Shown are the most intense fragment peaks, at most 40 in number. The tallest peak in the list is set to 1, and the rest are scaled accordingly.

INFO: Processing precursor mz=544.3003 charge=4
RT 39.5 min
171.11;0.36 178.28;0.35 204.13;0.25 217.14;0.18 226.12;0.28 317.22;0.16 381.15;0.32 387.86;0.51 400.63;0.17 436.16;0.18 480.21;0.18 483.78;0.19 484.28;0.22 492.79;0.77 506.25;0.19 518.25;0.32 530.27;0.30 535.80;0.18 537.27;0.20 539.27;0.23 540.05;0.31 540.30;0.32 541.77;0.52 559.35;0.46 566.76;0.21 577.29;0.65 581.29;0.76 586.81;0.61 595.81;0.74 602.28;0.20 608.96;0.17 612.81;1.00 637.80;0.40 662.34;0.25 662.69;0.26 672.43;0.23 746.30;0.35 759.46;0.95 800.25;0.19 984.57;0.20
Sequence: VAVTGQTHGPELPQSIELIGK [0.90]
PTMs: none
Chemical formula: C96H160N26O31
Calculated mass: 2173.1743 Da
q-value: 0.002
Source protein: Glutamate--tRNA ligase (gltX, P22250)
Protein's organism: Bacillus subtilis
Precursor neutral mass: 2173.172 Da
Peaks accounted for: 171.11 is b(2) | 204.13 is y(2) | 226.12 is int. PQ | 317.22 is y(3) | 483.78 is y(9)-H2O++ | 484.28 is y(9)-NH3++ | 492.79 is y(9)++ | 530.27 is b(11)-H2O++ | 539.27 is b(11)++ | 540.05 is prec-NH3++++ | 540.30 is y(15)+++ | 559.35 is y(5) | 586.81 is b(12)-H2O++ | 595.81 is b(12)++ | 672.43 is y(6) | 759.46 is y(7) | 984.57 is y(9)

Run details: Sample source (organism): Bacillus subtilis subsp. subtilis str. 168. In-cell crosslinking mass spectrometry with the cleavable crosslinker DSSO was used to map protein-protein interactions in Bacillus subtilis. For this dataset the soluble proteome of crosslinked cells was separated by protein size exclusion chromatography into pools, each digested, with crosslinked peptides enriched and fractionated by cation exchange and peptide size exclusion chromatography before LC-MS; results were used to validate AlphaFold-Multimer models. The sample: strain: 168; material: cells, soluble proteome; treatment: in-cell crosslinking with DSSO; extract: crosslinked peptides enriched by cation exchange and size exclusion chromatography. Proteins were proteolysed with trypsin. For these measurements the instrument was Orbitrap Fusion Lumos.